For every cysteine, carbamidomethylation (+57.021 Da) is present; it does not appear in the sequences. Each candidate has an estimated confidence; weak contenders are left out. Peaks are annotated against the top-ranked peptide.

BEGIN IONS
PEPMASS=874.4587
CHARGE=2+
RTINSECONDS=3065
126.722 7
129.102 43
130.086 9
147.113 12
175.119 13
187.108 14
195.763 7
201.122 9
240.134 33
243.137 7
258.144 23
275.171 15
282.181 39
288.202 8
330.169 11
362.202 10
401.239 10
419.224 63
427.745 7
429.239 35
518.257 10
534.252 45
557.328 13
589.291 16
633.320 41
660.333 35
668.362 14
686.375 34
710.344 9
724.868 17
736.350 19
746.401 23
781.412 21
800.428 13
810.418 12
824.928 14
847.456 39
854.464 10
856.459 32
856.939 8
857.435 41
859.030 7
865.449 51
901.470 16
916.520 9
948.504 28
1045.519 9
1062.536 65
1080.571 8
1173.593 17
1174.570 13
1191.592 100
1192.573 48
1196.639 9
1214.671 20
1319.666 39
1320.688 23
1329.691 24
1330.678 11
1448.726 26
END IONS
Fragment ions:
147.113: y1
275.171: y3
362.202: y4
419.224: y5
534.252: y6
633.320: y7
746.401: y8
847.456: y9
948.504: y10
1062.536: y11
1191.592: y12
1319.666: y13
660.333: y13(2+)
1448.726: y14
724.868: y14(2+)
781.412: y15(2+)
824.928: y16(2+)
187.108: b2
429.239: b4
557.328: b5
686.375: b6
800.428: b7
901.470: b8
1214.671: b11
1329.691: b12
129.102: y1-H2O
130.086: y1-NH3
201.122: y2-NH3
258.144: y3-NH3
1045.519: y11-NH3
1173.593: y12-H2O
1174.570: y12-NH3
282.181: b3-H2O
668.362: b6-H2O
1196.639: b11-H2O
401.239: a4
865.449: prec-H2O(2+)
330.169: int. SIE
Assignment: VSIEKENTTIVDGSGAK
Match probability: 99%
PTMs: none
Chemical formula: C73H126N20O29
Calculated monoisotopic mass: 1746.9000 Da

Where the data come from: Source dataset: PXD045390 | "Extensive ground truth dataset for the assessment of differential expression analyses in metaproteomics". Protein digestion was performed with trypsin. Measured on Orbitrap Exploris 480 (HCD).